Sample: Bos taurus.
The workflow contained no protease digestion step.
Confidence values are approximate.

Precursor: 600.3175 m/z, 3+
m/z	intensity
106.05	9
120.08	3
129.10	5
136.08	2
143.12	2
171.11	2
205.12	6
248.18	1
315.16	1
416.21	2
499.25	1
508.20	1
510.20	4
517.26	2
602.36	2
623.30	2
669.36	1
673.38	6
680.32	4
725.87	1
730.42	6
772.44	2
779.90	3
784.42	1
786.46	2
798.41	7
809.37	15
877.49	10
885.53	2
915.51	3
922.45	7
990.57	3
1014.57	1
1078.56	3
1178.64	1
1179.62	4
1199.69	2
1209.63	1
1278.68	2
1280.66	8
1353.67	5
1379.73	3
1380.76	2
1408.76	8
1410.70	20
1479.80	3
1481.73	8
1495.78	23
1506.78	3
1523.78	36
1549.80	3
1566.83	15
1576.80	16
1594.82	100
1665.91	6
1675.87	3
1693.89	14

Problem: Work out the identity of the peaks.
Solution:
106.05	y1
205.12	y2
602.36	y6
730.42	y7
877.49	y8
990.57	y9
315.16	b3
416.21	b4
517.26	b5
680.32	b6
809.37	b7
922.45	b8
1353.67	b11
1410.70	b12
1523.78	b13
1594.82	b14
1693.89	b15
499.25	b5-H2O
1576.80	b14-H2O
1675.87	b15-H2O
1495.78	a13
1566.83	a14
143.12	int GL-CO
171.11	int GL
120.08	imm(F)
136.08	imm(Y)

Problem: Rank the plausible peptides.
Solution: DAKTTYEIFQRGLAVS
Conf.: high, 99%

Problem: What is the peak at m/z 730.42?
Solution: m/z 730.42 corresponds to y7, i.e. the last 7 residues (QRGLAVS), charge 1+.

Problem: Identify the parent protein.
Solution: Long-chain-fatty-acid--CoA ligase (ACSL5, A0AAA9U1A1), residues 106 to 121.

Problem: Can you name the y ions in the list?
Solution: y1, y2, y6, y7, y8 and y9.

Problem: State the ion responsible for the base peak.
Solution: m/z 1594.82 is assigned as b14, that is, the first 14 residues (DAKTTYEIFQRGLA), charge 1+.